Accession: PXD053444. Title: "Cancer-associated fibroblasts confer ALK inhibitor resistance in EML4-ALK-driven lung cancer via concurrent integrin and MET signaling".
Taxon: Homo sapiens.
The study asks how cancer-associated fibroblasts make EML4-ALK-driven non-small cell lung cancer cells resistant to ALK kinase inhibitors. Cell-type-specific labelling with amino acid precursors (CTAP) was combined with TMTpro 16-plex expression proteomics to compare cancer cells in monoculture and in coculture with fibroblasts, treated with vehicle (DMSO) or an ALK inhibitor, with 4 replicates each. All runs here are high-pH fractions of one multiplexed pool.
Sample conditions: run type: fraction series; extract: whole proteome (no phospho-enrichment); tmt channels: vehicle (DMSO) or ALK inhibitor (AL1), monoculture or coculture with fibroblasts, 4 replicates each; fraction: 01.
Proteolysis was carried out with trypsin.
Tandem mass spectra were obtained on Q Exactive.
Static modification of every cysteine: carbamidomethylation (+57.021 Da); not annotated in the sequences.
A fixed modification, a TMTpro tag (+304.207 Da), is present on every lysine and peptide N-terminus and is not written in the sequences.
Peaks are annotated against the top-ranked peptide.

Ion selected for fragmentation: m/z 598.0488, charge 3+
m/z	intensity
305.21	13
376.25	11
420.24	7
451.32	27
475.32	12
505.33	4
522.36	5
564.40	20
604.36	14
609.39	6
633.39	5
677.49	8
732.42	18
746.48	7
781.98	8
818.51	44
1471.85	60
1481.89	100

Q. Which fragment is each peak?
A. y1 +K 451.32 | y2 +L 564.40 | y3 +I 677.49 | b1 +A 376.25 | b2 +V 475.32 | b3 +E 604.36 | b4 +Q 732.42 | tag ion 305.21

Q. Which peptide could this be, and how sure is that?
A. AVEQIRNILK
Conf.: very strong, 99%

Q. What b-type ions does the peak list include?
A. b1, b2, b3 and b4.

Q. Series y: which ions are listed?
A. y1, y2 and y3.

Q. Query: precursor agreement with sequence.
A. The m/z calculates to 598.0482, so the error is +1.0 ppm.

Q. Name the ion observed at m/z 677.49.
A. m/z 677.49 is identified as y3, representing the last 3 residues (ILK), charge 1+.